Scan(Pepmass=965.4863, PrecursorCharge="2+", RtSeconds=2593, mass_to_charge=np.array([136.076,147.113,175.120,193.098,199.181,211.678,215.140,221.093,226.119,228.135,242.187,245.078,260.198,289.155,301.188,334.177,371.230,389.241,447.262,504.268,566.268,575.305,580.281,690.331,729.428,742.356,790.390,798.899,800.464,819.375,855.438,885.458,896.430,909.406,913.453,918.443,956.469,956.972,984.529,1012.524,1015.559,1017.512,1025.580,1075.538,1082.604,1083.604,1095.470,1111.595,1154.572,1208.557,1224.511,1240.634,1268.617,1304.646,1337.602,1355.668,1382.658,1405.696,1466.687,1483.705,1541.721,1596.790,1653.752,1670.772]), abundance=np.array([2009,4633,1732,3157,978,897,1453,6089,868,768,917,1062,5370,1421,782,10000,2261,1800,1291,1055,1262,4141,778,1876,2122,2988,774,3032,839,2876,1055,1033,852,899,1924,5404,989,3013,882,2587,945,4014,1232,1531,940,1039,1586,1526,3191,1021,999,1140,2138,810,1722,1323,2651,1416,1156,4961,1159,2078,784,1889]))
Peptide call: GYIITNNHVVEDADELK (0.99)
Bonds covered: 15 of 16 | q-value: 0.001 | Neutral mass: 1928.958 Da
Fragment annotation:
ion	m/z
immonium Y	136.076
y1	147.113
a2	193.098
int IT	215.140
b2	221.093
y2-H2O	242.187
int ED	245.078
y2	260.198
b3	334.177
y3-H2O	371.230
y3	389.241
b4	447.262
y4	504.268
y5	575.305
y6	690.331
y13++	742.356
y14-NH3++	790.390
y14++	798.899
y7	819.375
y15++	855.438
a8	885.458
b8-NH3	896.430
b8	913.453
y8	918.443
prec-NH3++	956.972
a9	984.529
b9	1012.524
y9	1017.512
a10	1083.604
b10	1111.595
y10	1154.572
b11	1240.634
y11	1268.617
b12	1355.668
y12	1382.658
y13-NH3	1466.687
y13	1483.705
b14	1541.721
y14	1596.790
b15-NH3	1653.752
b15	1670.772

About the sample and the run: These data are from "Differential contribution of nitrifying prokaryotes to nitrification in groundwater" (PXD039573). Sample conditions: material: groundwater filter biomass (0.2 µm); setting: karstic carbonate rock aquifer groundwater; extract: phenol-chloroform protein extract, in-gel tryptic digest. Protein digestion was performed with trypsin. MS/MS on Q Exactive HF, fragmentation by HCD.